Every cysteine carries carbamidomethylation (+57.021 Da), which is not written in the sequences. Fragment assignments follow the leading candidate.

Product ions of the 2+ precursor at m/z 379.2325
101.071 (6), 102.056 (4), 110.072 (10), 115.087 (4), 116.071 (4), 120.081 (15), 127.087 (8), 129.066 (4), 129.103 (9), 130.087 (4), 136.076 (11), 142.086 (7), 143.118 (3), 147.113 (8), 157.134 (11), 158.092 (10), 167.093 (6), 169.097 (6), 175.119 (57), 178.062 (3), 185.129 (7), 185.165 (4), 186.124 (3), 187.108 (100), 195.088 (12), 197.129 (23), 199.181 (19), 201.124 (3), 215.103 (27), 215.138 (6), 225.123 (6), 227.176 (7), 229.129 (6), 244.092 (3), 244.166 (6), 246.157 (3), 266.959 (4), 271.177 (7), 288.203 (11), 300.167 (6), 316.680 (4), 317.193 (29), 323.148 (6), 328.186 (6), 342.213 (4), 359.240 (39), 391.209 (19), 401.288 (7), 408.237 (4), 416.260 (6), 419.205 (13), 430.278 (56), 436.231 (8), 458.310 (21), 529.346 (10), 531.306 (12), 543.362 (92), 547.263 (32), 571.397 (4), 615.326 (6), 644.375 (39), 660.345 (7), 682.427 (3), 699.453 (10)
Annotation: 175.119 y1, 246.157 y2, 317.193 y3, 430.278 y4, 543.362 y5, 215.103 b2, 328.186 b3, 158.092 y1-NH3, 229.129 y2-NH3, 300.167 y3-NH3, 187.108 a2, 157.134 internal LA-CO, 185.129 internal LA, 199.181 internal LL-CO, 227.176 internal LL
Sequence: DVLLAAR (high, 95%)
Formula: C33H60N10O10; Theoretical neutral mass: 756.4494 Da; Mass error: +1.4 ppm; Cleavages seen: 5 of 6; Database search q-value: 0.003; Protein match: Kynureninase (KYNU, Q38FV7); Order not shown by the fragments: D1-V2

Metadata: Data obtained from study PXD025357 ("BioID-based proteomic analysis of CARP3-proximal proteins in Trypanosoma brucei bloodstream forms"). Sample species: Trypanosoma brucei. Experimental condition: material: cells; time: bloodstream form. Peptides were produced with trypsin as the protease. The mass spectrometer used for acquisition was Q Exactive. Fragments with a clear isotope pattern were recalculated as singly charged ions.